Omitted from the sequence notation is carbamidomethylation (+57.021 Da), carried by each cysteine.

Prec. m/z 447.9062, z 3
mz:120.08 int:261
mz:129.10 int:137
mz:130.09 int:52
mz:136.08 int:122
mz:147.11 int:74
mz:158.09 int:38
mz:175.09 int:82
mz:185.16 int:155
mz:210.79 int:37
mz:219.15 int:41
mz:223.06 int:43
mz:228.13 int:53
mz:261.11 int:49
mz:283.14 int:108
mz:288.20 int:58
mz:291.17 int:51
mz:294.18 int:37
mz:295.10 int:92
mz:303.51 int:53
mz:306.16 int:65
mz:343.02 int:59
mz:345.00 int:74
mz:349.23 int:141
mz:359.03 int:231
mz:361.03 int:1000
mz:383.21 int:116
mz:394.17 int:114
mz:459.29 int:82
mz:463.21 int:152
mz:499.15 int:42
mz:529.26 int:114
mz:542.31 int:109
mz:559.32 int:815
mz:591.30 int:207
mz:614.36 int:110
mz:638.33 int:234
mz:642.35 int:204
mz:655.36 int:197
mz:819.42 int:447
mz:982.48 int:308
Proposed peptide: LVFYDLKGDGSK (99%)
Formula: C62H96N14O19 | Calculated monoisotopic mass: 1340.6976 Da | Precursor mass error: -0.6 ppm | Bond coverage: 6 of 11
Annotated peaks:
* 819.42 = y8
* 982.48 = y9
* 120.08 = imm F
* 591.30 = y6
* 185.16 = a2
* 463.21 = y5
* 129.10 = y1-H2O
* 136.08 = imm Y
* 147.11 = y1
* 130.09 = y1-NH3
* 291.17 = y3

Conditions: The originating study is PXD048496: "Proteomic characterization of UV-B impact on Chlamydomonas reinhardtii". The sample material stems from Chlamydomonas reinhardtii. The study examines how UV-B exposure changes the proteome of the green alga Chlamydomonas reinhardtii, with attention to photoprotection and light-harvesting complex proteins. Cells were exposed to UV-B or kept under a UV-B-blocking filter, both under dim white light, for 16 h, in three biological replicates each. Experimental condition: material: cells, membrane-enriched pellet; treatment: control (UV-B blocked); time: 16 h; medium: High Salt Medium. The proteins underwent trypsin digestion. The instrument used was Q Exactive HF.